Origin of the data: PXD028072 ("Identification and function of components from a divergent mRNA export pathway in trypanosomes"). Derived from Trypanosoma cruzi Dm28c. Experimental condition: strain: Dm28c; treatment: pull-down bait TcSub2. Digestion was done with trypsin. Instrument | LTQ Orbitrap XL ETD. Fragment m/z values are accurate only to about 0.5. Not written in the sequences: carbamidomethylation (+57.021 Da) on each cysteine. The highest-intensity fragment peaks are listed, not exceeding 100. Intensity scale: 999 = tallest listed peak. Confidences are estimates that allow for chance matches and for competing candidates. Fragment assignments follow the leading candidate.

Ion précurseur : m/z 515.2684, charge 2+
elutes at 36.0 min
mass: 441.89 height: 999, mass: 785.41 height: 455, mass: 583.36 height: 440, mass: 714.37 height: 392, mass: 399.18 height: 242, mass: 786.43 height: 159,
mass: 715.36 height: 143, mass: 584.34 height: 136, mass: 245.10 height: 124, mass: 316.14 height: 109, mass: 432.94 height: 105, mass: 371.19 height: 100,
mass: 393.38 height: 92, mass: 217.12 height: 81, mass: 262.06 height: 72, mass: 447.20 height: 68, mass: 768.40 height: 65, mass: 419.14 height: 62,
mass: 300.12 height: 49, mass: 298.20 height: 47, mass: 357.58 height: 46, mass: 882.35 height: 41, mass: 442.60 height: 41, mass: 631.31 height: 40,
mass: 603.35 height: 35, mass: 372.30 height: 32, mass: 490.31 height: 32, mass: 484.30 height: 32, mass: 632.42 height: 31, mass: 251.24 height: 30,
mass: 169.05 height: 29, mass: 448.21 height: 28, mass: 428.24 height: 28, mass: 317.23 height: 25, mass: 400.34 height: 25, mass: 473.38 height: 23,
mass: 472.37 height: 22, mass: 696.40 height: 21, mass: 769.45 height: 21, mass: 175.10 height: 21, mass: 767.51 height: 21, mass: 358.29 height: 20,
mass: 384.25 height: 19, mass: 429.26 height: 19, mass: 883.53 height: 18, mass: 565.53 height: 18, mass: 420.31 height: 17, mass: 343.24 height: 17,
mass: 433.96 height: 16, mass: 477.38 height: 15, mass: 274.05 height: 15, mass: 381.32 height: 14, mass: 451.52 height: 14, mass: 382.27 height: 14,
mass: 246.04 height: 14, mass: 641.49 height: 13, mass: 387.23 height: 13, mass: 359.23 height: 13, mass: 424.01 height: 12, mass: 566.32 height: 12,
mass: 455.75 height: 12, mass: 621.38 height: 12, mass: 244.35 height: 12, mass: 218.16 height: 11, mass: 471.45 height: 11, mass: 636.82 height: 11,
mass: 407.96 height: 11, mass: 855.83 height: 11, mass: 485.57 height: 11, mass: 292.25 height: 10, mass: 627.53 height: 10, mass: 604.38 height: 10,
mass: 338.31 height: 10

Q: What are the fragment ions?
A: {"175.10": "y1", "262.06": "y2", "399.18": "y3", "583.36": "y5", "714.37": "y6", "785.41": "y7", "393.38": "y7++", "882.35": "y8", "441.89": "y8++", "245.10": "b2", "316.14": "b3", "447.20": "b4", "631.31": "b6", "696.40": "y6-H2O", "432.94": "y8-H2O++", "298.20": "b3-H2O", "217.12": "a2", "490.31": "a5", "603.35": "a6", "400.34": "y3 isotope", "448.21": "b4 isotope", "584.34": "y5 isotope", "715.36": "y6 isotope", "786.43": "y7 isotope", "883.53": "y8 isotope"}

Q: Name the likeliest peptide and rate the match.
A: FPAMAIHSR 99%

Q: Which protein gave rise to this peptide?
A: RNA helicase (TCDM_04204, V5B1V6), residues 308 to 316.